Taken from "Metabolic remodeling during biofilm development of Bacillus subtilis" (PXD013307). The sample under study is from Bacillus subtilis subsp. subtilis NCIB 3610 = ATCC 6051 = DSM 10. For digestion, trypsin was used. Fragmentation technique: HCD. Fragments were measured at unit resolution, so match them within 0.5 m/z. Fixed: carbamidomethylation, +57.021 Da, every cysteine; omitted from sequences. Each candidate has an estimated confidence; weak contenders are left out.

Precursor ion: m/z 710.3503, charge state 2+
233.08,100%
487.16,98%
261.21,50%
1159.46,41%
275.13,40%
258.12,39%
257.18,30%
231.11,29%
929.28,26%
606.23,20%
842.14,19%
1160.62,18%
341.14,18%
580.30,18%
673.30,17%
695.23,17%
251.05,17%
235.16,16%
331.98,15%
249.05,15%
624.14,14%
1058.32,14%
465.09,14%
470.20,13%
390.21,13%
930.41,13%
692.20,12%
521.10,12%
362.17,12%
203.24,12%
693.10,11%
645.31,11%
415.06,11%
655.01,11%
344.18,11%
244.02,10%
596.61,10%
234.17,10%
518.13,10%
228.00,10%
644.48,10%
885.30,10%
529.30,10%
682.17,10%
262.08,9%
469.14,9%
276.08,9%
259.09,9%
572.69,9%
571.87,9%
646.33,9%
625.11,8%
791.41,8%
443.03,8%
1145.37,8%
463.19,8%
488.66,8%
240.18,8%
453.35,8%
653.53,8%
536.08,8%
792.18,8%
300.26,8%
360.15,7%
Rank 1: LFTESFAHPDQK
Chance of being right: 99%
Chemical formula: C65H94N16O20
Monoisotopic mass: 1418.6830 Da
Precursor error: +2.1 ppm
Bonds covered: 10 of 11
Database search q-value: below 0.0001
Protein's organism: Bacillus subtilis
Measured neutral mass: 1418.686 Da
Order taken from the database: Q11-K12
Identified fragments: 233.08 (a2); 487.16 (y4); 261.21 (b2); 1159.46 (y10); 275.13 (y2); 258.12 (y2-NH3); 929.28 (y8); 606.23 (y5-H2O); 842.14 (y7); 1160.62 (y10 13C); 580.30 (y10²⁺); 695.23 (y6); 624.14 (y5); 1058.32 (y9); 465.09 (y8²⁺); 470.20 (y4-NH3); 390.21 (y3); 930.41 (y8 13C); 362.17 (b3); 344.18 (b3-H2O); 469.14 (y4-H2O); 1145.37 (b10); 463.19 (a4); 653.53 (y11²⁺)